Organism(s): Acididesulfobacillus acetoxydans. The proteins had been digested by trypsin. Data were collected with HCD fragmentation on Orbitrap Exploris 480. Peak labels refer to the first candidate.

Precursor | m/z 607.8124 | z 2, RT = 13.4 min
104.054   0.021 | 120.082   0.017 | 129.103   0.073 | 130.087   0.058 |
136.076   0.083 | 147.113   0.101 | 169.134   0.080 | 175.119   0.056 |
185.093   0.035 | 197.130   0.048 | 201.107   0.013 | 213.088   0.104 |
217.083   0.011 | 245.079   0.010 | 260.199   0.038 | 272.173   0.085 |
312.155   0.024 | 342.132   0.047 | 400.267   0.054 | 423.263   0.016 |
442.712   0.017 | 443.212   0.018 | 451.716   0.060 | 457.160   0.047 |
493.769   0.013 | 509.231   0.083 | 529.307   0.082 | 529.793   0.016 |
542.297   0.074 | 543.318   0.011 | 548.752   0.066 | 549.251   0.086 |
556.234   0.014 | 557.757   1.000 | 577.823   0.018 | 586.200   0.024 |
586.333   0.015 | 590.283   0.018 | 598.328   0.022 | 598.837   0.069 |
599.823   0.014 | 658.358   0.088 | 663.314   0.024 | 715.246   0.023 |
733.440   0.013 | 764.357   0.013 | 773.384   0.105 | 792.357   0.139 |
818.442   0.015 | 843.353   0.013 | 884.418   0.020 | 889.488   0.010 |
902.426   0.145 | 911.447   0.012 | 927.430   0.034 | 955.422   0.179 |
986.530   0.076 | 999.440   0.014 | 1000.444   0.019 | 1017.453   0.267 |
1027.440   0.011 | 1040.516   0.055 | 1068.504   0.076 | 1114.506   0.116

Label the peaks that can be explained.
{"147.113": "y1 +K", "260.199": "y2 +I", "423.263": "y3 +Y", "911.447": "y7", "663.314": "b5", "792.357": "b6 +E", "955.422": "b7 +Y", "1068.504": "b8 +I", "129.103": "y1-H2O", "130.087": "y1-NH3", "764.357": "a6", "927.430": "a7", "1040.516": "a8", "120.082": "Imm-F", "136.076": "Imm-Y"}

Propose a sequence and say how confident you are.
FRETEEYIK - 99%

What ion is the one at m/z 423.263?
m/z 423.263: y3, the last 3 residues (YIK), charge 1+.

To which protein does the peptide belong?
Uncharacterized protein (DEACI_1577, A0A8S0WN10), residues 127 to 135.

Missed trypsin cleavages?
Yes, 1: after R2.